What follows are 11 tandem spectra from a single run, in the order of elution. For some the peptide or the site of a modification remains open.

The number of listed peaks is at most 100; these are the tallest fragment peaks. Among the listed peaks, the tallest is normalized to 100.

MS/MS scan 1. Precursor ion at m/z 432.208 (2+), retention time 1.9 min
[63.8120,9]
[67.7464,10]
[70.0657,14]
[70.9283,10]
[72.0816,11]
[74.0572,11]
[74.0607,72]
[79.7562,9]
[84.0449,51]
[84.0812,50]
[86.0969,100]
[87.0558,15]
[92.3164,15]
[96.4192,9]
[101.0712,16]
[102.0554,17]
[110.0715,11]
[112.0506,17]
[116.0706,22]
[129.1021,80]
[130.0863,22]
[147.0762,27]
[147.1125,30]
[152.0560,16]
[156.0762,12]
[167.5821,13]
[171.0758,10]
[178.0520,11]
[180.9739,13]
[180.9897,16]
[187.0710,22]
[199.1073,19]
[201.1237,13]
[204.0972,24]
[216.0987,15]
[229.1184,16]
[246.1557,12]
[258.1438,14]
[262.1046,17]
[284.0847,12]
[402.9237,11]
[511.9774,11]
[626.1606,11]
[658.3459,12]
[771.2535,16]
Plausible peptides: none found

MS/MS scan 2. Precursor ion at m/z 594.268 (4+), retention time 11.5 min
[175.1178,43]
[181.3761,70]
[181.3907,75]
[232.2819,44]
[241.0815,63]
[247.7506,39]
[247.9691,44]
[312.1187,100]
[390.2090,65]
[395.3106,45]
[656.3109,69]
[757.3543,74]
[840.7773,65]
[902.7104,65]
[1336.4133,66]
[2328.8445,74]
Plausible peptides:
1) EEAAAGSGSTGEGDGKAAATEHSQR (prob. 0.60)
What each peak is: 175.1178 -> y1, 241.0815 -> b2-H2O, 312.1187 -> b3-H2O, 390.2090 -> y3, 656.3109 -> y5, 757.3543 -> y6

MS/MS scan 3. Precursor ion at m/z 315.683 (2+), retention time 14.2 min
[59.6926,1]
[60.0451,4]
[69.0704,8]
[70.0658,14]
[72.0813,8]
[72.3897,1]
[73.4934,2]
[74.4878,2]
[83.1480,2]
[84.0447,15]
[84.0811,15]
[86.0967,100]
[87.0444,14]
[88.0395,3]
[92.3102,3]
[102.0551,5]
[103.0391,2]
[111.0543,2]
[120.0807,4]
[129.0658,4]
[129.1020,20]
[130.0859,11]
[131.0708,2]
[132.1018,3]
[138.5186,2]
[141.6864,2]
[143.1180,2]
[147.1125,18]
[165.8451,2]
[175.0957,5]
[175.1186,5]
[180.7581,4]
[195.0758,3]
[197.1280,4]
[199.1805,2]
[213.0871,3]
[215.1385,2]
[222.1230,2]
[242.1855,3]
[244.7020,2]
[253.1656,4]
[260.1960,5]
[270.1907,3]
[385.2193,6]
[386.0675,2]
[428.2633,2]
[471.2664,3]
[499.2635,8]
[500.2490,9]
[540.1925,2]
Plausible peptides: none found

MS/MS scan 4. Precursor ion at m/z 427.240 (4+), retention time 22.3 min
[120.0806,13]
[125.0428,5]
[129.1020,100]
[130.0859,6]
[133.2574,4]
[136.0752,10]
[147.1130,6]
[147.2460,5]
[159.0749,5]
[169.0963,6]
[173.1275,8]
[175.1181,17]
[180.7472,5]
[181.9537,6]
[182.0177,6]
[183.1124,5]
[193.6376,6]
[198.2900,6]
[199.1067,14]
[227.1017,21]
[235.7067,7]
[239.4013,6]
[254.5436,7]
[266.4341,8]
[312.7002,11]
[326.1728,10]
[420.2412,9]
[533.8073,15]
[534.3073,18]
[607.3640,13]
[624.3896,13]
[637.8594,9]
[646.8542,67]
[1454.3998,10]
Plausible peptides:
1) VDAKPEVQSQPPRVR (prob. 0.90)
Explained intensity: 39% | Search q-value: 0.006 | Protein: Ras GTPase-activating protein-binding protein 2 (G3bp2, P97379)
What each peak is: 175.1181 -> y1, 199.1067 -> b4-NH3++, 312.7002 -> y5++, 420.2412 -> y7++, 533.8073 -> y9++, 534.3073 -> y9++ isotope, 607.3640 -> y5-NH3, 624.3896 -> y5, 646.8542 -> y11++

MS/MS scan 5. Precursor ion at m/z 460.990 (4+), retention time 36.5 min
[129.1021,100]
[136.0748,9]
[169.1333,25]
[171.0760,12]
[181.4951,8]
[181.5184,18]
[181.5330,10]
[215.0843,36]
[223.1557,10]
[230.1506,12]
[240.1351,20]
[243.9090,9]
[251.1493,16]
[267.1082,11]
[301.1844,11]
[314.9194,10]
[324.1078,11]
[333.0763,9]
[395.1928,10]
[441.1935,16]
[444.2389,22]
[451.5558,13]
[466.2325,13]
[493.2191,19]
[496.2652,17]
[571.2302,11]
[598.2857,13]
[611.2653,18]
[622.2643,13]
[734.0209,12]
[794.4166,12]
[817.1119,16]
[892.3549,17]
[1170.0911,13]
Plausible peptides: unidentified

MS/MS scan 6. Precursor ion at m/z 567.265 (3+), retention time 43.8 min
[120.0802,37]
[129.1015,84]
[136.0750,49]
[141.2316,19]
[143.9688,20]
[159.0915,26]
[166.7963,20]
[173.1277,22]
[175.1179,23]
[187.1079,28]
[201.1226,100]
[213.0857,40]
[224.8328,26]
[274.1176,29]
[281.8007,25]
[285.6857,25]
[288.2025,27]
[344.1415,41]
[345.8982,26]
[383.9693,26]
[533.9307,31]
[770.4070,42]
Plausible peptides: unidentified

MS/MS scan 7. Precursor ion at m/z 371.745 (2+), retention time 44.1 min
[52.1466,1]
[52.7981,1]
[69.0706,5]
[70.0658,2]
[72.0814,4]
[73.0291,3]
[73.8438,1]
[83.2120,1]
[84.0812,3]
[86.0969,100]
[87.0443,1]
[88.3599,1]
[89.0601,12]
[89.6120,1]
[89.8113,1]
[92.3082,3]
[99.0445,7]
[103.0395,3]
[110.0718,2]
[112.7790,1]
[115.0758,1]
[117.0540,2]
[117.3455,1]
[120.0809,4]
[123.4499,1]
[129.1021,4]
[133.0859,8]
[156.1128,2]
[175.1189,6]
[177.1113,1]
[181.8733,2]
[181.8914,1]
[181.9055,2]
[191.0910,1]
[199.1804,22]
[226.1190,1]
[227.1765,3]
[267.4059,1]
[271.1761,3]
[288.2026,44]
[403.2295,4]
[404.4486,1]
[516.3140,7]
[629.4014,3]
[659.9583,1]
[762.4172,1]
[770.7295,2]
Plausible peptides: unassigned

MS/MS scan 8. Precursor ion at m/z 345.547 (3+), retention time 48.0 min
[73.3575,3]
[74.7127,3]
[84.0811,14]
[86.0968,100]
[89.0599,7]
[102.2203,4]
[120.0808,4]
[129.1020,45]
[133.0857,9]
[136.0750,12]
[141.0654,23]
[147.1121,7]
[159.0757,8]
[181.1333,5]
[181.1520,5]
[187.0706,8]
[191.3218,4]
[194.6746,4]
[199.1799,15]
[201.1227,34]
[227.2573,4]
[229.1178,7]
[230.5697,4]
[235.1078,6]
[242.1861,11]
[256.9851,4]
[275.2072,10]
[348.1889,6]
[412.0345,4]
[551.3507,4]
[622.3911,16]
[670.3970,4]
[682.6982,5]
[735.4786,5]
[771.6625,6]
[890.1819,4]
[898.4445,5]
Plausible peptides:
1) ADLIAYLKK (prob. 0.95)
Explained intensity: 70% | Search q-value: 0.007 | Protein: Cytochrome c, somatic (Cycs, P62897)
What each peak is: 84.0811 -> imm. K-NH3, 86.0968 -> imm. L/I, 129.1020 -> y1-H2O, 136.0750 -> imm. Y, 147.1121 -> y1, 159.0757 -> a2, 187.0706 -> b2, 201.1227 -> internal DL-CO, 229.1178 -> internal DL, 235.1078 -> internal AY, 242.1861 -> internal LK, 275.2072 -> y2, 348.1889 -> internal IAY, 551.3507 -> y4, 622.3911 -> y5, 735.4786 -> y6

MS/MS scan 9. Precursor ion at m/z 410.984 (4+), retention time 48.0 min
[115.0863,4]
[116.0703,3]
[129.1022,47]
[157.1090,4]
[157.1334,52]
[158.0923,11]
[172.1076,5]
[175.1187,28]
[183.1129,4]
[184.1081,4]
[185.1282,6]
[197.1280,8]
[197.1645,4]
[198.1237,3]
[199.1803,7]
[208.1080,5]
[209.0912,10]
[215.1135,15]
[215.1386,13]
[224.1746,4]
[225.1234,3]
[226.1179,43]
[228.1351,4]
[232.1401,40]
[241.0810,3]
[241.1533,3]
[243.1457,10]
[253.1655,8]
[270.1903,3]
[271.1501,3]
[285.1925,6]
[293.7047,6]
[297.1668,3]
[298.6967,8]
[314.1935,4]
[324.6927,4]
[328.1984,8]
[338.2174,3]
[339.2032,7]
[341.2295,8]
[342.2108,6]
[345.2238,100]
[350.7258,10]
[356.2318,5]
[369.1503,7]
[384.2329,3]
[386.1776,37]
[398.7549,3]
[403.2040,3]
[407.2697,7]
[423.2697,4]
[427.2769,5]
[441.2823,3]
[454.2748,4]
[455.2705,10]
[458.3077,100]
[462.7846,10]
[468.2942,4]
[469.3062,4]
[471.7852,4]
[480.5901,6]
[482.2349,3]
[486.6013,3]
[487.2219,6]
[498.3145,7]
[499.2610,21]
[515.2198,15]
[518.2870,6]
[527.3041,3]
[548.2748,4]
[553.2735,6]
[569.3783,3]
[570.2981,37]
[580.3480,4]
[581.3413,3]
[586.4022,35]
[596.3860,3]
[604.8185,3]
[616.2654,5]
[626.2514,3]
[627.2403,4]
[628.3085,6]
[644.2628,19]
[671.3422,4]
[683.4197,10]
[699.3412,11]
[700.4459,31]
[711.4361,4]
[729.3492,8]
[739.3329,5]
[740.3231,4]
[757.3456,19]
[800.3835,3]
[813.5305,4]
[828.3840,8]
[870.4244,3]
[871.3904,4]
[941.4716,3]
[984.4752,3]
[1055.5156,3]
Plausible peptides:
1) RDEENALLLAELVR (prob. 0.50)
What each peak is: 157.1090 -> y1-H2O, 158.0923 -> y1-NH3, 175.1187 -> y1, 342.2108 -> y6-NH3++, 350.7258 -> y6++, 398.7549 -> y7-NH3++, 407.2697 -> y7++, 498.3145 -> y4-H2O, 626.2514 -> b5-H2O, 627.2403 -> b5-NH3, 644.2628 -> b5, 683.4197 -> y6-NH3, 700.4459 -> y6, 813.5305 -> y7, 828.3840 -> b7, 941.4716 -> b8

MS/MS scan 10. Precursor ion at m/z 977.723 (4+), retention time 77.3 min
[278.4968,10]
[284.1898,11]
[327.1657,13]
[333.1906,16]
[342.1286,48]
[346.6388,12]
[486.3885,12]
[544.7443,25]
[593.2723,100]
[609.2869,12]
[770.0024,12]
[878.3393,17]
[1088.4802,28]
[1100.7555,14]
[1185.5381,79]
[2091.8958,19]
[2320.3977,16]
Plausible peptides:
1) MIKLGLGIDEDEVTAEEPSAAVPDEIPPLEGDEDASR (prob. 0.60)
What each peak is: 327.1657 -> internal PSAA, 333.1906 -> y3, 342.1286 -> internal PDE, 544.7443 -> y10++, 593.2723 -> y11++, 609.2869 -> internal PPLEGD, 878.3393 -> y8, 1088.4802 -> y10, 1185.5381 -> y11

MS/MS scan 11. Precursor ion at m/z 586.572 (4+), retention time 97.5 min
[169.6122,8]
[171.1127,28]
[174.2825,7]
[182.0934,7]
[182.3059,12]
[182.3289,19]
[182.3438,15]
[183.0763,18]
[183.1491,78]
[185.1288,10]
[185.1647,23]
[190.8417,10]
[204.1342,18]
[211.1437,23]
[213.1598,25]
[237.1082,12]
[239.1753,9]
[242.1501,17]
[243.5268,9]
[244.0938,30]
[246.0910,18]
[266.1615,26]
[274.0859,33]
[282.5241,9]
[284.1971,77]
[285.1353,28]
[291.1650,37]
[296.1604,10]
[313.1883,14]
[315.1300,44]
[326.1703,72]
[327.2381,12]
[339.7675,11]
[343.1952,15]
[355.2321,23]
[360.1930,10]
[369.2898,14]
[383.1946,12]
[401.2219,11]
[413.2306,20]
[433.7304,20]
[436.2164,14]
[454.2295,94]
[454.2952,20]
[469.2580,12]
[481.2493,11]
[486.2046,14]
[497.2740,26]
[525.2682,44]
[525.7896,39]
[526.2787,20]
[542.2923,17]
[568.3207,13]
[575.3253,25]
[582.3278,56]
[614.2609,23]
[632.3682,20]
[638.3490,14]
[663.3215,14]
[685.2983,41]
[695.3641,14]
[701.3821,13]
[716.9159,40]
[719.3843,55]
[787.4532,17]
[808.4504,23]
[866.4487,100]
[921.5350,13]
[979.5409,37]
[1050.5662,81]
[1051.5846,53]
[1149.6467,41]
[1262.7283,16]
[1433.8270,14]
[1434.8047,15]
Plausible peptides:
1) (+42.01)-AC(+57.02)PLDQAIGLLVAIFHKYSGK (prob. 0.99)
Explained intensity: 57% | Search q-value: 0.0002 | Protein: Protein S100-A6 (S100a6, P14069)
What each peak is: 204.1342 -> y2, 242.1501 -> internal AIG, 246.0910 -> a2, 274.0859 -> b2, 284.1971 -> internal IGL, 291.1650 -> y3, 313.1883 -> internal QAI, 315.1300 -> internal DQA, 326.1703 -> internal PLD, 355.2321 -> internal AIGL, 360.1930 -> y6++, 413.2306 -> internal FHK, 433.7304 -> y7++, 436.2164 -> y4-H2O, 454.2295 -> y4, 469.2580 -> internal AIFH, 486.2046 -> internal C(+57.02)PLD, 525.2682 -> internal PLDQA, 525.7896 -> y9++, 575.3253 -> y10++, 582.3278 -> y5, 638.3490 -> internal PLDQAI, 701.3821 -> y6-H2O, 716.9159 -> y13++, 719.3843 -> y6, 866.4487 -> y7, 921.5350 -> y17-H2O++, 979.5409 -> y8, 1050.5662 -> y9, 1149.6467 -> y10, 1262.7283 -> y11

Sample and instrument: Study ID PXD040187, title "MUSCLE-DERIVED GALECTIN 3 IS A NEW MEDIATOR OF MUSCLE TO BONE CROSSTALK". Derived from Mus musculus. The study asks whether galectin-3 released by differentiating or mechanically strained muscle cells acts as a myokine that impairs osteoblast differentiation. Proteomics covered secretomes of differentiating C2C12 myoblasts and lysates of MC-3T3 osteoblast progenitors differentiated for 0 or 3 days with or without recombinant galectin-3. enzyme=trypsin. Spectra were acquired on Q Exactive.